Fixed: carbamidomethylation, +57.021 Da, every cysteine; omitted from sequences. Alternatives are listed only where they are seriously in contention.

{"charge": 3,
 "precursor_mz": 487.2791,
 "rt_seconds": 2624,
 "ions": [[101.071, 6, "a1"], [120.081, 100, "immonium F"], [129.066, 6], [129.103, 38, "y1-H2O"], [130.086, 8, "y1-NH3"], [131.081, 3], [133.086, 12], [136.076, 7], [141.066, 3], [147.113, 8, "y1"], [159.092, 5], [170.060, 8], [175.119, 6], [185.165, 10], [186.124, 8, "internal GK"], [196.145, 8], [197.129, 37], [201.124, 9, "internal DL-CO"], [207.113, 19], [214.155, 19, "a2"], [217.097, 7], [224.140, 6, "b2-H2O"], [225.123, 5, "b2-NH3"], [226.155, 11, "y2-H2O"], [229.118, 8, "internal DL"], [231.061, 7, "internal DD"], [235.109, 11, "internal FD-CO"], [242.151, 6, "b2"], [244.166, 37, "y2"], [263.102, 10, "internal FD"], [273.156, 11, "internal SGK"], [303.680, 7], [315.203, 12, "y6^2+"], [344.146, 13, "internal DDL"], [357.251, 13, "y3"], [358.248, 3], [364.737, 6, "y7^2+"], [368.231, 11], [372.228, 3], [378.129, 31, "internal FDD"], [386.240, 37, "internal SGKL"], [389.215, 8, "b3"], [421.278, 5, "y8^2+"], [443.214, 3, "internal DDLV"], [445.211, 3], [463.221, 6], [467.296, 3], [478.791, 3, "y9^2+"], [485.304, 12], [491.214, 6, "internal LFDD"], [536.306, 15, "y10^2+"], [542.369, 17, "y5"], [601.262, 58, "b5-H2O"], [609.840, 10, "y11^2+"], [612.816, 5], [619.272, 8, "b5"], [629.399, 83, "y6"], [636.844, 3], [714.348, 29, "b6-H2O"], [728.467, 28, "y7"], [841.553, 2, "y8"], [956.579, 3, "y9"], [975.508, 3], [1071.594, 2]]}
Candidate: QLFDDLVSGKLPK (confidence 0.99)
Intensity explained: 79%
Order taken from the database: Q1-L2, G9-K10

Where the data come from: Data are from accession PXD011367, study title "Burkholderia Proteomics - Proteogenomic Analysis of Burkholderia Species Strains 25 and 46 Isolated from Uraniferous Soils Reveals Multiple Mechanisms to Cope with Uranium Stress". This one is from Burkholderia sp. H5.7(2011). Conditions of this sample: strain: SRS-46; genome: SAMN08567954; material: cells; treatment: uranyl nitrate; dose: 1000 µM uranium; time: 1 day; medium: 4 M medium with 0.04% yeast extract. The protein sample was treated with trypsin for digestion. Spectra from Q Exactive.